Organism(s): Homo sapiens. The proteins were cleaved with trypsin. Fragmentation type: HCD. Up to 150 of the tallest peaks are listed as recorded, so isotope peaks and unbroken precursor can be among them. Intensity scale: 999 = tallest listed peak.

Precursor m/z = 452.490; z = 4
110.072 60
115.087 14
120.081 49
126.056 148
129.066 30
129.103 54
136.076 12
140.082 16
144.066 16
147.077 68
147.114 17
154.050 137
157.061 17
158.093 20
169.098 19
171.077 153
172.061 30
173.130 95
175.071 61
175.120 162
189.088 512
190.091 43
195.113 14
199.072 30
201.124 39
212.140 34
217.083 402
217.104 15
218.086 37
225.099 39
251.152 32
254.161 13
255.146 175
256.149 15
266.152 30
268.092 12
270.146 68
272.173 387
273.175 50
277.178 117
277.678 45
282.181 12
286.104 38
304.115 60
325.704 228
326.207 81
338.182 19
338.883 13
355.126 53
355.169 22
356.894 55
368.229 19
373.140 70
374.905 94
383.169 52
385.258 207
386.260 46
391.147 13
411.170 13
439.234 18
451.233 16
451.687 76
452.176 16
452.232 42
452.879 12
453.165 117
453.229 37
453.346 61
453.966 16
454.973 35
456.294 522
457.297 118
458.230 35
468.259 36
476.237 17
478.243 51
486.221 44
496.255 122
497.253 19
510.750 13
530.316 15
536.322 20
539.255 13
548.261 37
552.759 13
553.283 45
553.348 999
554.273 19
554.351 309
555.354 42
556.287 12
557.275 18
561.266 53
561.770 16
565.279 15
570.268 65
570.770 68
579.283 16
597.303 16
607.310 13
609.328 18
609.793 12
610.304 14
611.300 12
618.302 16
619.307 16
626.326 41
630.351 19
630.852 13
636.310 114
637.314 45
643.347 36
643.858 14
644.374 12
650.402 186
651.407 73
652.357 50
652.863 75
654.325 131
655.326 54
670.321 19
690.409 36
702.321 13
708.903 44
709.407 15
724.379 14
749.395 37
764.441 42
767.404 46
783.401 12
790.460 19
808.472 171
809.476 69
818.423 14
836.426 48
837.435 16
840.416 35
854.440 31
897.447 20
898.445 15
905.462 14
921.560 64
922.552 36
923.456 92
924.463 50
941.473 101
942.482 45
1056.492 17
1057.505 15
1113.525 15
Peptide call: SESSLGTSHLGTPPALPR, 0.99
Modifications: none
Molecular formula: C77H127N23O27
Bond coverage: 13 of 17
Residues the ladder does not order: S1-E2, G6-H9
Peak assignments:
110.072  imm. H
147.077  internal-SS-CO
157.061  internal-SS-H2O
158.093  y1-NH3
169.098  internal-PA
173.130  internal-SL-CO
175.071  internal-SS
175.120  y1
189.088  a2
190.091  a2 iso1
195.113  internal-PP
199.072  b2-H2O
201.124  internal-SL
217.083  b2
218.086  b2 iso1
225.099  internal-SH
251.152  internal-HL
254.161  y2-H2O
255.146  y2-NH3
256.149  y2-NH3 iso1
266.152  internal-PPA
272.173  y2
273.175  y2 iso1
277.178  y5²⁺
277.678  y5²⁺ iso1
282.181  internal-PAL
286.104  b3-H2O
304.115  b3
325.704  y6²⁺
326.207  y6²⁺ iso1
338.182  internal-SHL
368.229  y3-NH3
373.140  b4-H2O
383.169  internal-GTSH
385.258  y3
386.260  y3 iso1
391.147  b4
439.234  internal-TSHL
456.294  y4
457.297  y4 iso1
486.221  b5-H2O
536.322  y5-NH3
553.348  y5
554.351  y5 iso1
555.354  y5 iso2
570.268  b12-H2O²⁺
570.770  b12-H2O²⁺ iso1
579.283  b12²⁺
650.402  y6
651.407  y6 iso1
652.357  y13²⁺
652.863  y13²⁺ iso1
708.903  y14²⁺
709.407  y14²⁺ iso1
790.460  y8-H2O
808.472  y8
809.476  y8 iso1
921.560  y9
1056.492  b11